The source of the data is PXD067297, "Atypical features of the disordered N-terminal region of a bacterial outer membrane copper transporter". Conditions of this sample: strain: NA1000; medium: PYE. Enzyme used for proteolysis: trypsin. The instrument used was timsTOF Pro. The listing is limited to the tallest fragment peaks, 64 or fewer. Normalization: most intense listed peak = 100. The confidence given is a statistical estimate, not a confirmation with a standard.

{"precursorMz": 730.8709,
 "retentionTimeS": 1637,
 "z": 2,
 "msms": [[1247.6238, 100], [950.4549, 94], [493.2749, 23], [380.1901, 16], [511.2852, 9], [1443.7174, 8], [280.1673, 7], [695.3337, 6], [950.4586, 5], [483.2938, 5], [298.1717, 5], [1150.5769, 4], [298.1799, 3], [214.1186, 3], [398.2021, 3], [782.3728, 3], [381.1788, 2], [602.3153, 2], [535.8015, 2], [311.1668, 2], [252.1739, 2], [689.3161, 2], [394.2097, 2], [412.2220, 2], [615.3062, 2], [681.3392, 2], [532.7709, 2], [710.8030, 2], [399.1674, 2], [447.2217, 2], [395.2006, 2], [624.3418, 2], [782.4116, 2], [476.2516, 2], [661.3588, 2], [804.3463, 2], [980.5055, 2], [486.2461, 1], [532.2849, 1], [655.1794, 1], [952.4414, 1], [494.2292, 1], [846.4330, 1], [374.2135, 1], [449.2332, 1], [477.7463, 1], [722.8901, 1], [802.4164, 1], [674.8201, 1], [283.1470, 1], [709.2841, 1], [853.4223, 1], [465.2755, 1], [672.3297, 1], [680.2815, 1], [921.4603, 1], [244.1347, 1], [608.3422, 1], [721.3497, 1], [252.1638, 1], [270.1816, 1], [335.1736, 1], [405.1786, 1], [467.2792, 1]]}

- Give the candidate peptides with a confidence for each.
  #1 VNPSIPASTFNADK | 99%

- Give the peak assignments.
  447.2217 [y4] | 695.3337 [y6] | 782.3728 [y7] | 950.4586 [y9] | 532.2849 [y10^2] | 1150.5769 [y11] | 1247.6238 [y12] | 681.3392 [y13^2] | 214.1186 [b2] | 311.1668 [b3] | 398.2021 [b4] | 511.2852 [b5] | 608.3422 [b6] | 615.3062 [y12-H2O^2] | 672.3297 [y13-H2O^2] | 380.1901 [b4-H2O] | 381.1788 [b4-NH3] | 493.2749 [b5-H2O] | 661.3588 [b7-H2O] | 483.2938 [a5] | 412.2220 [internal-NPSI]

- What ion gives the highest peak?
  The peak at m/z 1247.6238 is the ion y12, which here means the last 12 residues (PSIPASTFNADK), charge 1+.

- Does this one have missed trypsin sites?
  Count: 0.